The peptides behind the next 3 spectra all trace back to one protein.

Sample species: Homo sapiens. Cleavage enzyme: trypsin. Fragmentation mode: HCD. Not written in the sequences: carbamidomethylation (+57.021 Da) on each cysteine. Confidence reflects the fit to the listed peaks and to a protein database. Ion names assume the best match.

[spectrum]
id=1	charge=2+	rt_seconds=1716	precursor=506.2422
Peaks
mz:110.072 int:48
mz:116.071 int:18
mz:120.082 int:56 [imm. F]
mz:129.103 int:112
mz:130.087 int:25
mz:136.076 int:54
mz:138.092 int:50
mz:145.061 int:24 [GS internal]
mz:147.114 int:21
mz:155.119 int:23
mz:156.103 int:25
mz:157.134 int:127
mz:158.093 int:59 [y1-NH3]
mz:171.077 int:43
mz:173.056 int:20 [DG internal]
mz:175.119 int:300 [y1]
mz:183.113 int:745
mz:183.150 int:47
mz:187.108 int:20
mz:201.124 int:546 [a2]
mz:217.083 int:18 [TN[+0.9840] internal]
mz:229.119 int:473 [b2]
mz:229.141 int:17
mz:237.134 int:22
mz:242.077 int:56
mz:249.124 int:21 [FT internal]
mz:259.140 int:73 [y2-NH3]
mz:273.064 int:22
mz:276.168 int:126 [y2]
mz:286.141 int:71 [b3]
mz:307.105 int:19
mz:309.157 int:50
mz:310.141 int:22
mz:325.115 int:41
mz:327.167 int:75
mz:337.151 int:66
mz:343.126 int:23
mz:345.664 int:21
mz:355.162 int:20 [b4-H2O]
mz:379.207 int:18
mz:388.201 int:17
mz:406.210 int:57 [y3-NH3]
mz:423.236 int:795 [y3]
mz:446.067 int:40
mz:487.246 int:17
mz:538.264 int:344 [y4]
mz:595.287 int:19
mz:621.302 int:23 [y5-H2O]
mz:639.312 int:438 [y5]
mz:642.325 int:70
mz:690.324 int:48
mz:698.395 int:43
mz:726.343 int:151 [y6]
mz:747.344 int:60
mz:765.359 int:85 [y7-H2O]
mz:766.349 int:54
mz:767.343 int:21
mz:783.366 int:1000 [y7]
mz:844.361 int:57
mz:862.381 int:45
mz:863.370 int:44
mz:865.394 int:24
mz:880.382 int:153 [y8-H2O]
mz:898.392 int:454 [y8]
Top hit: LDGSTN[+0.9840]FTR
Estimated probability: 0.99
Other candidates: none found

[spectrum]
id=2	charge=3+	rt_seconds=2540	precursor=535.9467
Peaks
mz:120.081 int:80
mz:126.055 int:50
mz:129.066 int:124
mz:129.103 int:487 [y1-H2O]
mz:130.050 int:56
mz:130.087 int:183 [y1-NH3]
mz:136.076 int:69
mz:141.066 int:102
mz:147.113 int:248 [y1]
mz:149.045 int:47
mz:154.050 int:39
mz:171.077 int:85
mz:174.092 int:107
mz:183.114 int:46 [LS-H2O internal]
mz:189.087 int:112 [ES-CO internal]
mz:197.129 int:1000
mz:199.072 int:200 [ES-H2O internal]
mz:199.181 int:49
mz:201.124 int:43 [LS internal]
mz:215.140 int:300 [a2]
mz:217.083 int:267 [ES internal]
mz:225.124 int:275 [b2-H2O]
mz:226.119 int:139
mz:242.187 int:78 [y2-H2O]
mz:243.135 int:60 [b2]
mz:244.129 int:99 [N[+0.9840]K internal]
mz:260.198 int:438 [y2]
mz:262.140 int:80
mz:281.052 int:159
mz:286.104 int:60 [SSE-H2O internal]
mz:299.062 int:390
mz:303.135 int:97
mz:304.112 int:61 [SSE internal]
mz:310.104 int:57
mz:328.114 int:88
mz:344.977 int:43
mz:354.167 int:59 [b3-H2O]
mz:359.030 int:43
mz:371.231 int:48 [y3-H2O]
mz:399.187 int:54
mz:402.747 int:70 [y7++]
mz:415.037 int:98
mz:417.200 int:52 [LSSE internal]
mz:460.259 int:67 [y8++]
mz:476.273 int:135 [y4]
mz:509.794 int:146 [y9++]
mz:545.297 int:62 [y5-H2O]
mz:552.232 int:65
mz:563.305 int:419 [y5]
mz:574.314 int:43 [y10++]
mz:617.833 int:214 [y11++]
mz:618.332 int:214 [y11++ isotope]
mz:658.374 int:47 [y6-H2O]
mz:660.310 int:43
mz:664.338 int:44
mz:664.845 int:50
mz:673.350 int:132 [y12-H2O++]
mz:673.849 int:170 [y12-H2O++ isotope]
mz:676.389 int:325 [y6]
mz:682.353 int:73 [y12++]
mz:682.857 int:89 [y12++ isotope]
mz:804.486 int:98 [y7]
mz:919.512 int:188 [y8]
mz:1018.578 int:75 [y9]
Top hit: ELESEVN[+0.9840]KLSSELK
Estimated probability: 0.99
Other candidates: none found

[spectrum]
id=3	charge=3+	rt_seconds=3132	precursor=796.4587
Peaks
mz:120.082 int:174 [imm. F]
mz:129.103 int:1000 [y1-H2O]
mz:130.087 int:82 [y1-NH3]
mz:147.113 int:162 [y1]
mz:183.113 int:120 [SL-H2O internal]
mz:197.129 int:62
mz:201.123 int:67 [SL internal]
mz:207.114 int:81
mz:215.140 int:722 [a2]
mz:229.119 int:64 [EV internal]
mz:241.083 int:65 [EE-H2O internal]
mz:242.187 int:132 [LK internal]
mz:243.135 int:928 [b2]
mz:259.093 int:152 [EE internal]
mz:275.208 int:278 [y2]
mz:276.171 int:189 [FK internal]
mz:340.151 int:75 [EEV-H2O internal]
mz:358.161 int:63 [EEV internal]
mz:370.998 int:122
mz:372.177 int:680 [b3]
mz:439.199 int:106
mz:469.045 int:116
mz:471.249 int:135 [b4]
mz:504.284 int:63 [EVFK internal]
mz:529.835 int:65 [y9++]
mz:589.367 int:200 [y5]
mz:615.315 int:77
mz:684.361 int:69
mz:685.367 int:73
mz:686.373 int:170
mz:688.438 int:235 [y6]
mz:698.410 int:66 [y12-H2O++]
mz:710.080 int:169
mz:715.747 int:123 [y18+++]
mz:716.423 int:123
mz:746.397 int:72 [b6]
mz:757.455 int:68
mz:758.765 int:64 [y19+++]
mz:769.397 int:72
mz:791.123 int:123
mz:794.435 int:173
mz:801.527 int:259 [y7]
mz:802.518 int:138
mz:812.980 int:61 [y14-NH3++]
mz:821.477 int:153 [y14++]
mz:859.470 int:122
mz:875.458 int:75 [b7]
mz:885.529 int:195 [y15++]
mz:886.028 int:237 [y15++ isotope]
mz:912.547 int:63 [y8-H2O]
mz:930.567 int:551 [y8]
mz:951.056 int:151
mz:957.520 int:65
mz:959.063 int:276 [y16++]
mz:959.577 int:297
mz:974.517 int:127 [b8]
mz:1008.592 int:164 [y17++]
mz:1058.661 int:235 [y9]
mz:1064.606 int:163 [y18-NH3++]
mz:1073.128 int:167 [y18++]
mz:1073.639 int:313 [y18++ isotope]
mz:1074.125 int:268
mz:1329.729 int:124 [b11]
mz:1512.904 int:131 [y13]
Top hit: IEEVFKEVQNLKEIVNSLKK
Estimated probability: 0.99
Other candidates: none found

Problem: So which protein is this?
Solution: Fibroleukin (FGL2, Q14314).

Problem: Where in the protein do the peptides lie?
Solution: IEEVFKEVQNLKEIVNSLKK (75-94), ELESEVNKLSSELK (132-145), LDGSTNFTR (258-266).

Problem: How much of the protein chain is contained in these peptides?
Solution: 10% of the protein: 43 of 439 residues.